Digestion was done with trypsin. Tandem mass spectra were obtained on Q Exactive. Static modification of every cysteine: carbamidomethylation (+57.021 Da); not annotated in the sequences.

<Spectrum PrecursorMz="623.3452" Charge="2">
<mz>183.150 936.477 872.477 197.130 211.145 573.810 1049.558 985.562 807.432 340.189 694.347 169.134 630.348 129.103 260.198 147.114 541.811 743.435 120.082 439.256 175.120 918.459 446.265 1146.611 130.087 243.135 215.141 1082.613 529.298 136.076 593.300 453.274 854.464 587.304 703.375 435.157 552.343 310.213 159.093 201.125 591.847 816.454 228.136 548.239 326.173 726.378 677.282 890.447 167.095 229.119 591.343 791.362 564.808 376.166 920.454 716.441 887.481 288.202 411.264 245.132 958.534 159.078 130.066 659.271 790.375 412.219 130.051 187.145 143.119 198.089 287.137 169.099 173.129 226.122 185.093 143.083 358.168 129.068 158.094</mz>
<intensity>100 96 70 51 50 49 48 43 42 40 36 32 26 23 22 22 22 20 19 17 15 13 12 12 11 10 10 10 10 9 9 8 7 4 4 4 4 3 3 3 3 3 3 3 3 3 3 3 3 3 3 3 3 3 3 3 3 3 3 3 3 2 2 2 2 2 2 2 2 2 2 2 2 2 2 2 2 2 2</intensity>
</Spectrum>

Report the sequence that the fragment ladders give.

With a charge of 2+, the precursor at m/z 623.3452 amounts to 1244.676 Da as a neutral molecule.

y ions, from the C-terminus, starting at water plus a proton (19.018):
y1 147.114: +128.096 = K
y2 260.198: +113.084 = L/I
y(n) 446.265: +186.067 = a gap that may be W, or A + D, or E + G (this step gives no order)
y(n) 593.300: +147.035 = M(+15.99)
y(n) 694.347: +101.047 = T
y(n) 807.432: +113.085 = L/I
y(n) 936.477: +129.045 = E
y(n) 1049.558: +113.081 = L/I
y(n) 1146.611: +97.053 = P
MH+ - last y ion: 99.07 = V

b-ion ladder, read starting at the N-terminus, from a single proton (1.007):
b2 197.130: +196.123 = a gap that may be P + V (this step gives no order)
b3 310.213: +113.083 = L/I
b4 439.256: +129.043 = E
b5 552.343: +113.087 = L/I

Partial sequence: VPLELTM[+15.9949][186.067]LK. L stands for leucine or isoleucine, which have the same mass.

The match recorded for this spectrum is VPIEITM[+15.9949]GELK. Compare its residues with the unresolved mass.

186.067: GE, 186.064 by calculation
The peptide's calculated mass is 1244.669 Da.

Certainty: 99%
Fragment annotation: y1-H2O = 129.103, y1-NH3 = 130.087, y1 = 147.114, a2 = 169.134, PI-CO internal = 183.150, IT-CO internal = 187.145, b2 = 197.130, PI internal = 211.145, IT internal = 215.141, IE internal = 243.135, y2 = 260.198, b3 = 310.213, PIE internal = 340.189, a4 = 411.264, TM[+15.9949]GE internal = 435.157, b4 = 439.256, y4 = 446.265, PIEI internal = 453.274, y5-CH4SO = 529.298, y10-CH4SO++ = 541.811, b5 = 552.343, y10-H2O++ = 564.808, y10++ = 573.810, p-CH4SO++ = 591.343, p-CH4SO++ isotope = 591.847, y5 = 593.300, y6-CH4SO = 630.348, y6 = 694.347, y7-CH4SO = 743.435, y7 = 807.432, y8-CH4SO = 872.477, y8-H2O = 918.459, y8 = 936.477, y9-CH4SO = 985.562, y9 = 1049.558, y10-CH4SO = 1082.613, y10 = 1146.611